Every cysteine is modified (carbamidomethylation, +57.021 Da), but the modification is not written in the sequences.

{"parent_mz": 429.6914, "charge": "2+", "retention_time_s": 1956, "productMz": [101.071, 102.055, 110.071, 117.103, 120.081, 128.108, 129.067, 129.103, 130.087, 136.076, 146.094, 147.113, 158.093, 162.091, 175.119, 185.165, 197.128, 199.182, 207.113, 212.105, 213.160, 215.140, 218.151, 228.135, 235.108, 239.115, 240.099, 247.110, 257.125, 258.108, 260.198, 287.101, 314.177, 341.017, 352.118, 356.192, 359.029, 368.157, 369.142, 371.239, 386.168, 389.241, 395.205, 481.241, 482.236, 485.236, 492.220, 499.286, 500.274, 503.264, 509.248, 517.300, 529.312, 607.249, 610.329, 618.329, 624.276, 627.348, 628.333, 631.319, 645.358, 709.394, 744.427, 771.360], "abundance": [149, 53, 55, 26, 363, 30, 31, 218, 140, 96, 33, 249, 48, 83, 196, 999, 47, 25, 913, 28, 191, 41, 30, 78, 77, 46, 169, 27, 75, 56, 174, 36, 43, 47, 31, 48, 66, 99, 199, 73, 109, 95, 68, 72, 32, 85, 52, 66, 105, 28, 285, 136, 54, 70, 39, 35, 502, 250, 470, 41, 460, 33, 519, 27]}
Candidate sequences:
#1 SFDNGYR (secure, 99%)
Mass error: +1.7 ppm
Matched intensity: 30%
Source protein: Aldo-keto reductase (101746802, H9IVT6)
Residues: 306-312
Protein's organism: Bombyx mori
Residues whose order the peaks leave open: S1-F2, G5-Y6
Peak labels:
175.119 → y(1)
395.205 → y(3)
509.248 → y(4)
624.276 → y(5)
235.108 → b(2)
158.093 → y(1)-NH3
492.220 → y(4)-NH3
607.249 → y(5)-NH3
207.113 → a(2)
287.101 → internal-DNG
120.081 → imm. F
136.076 → imm. Y

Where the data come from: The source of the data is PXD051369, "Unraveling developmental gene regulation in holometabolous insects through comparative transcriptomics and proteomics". Source species: Bombyx mori. enzyme=trypsin. The peptide ions were fragmented by HCD; the mass spectrometer was Orbitrap Exploris 480.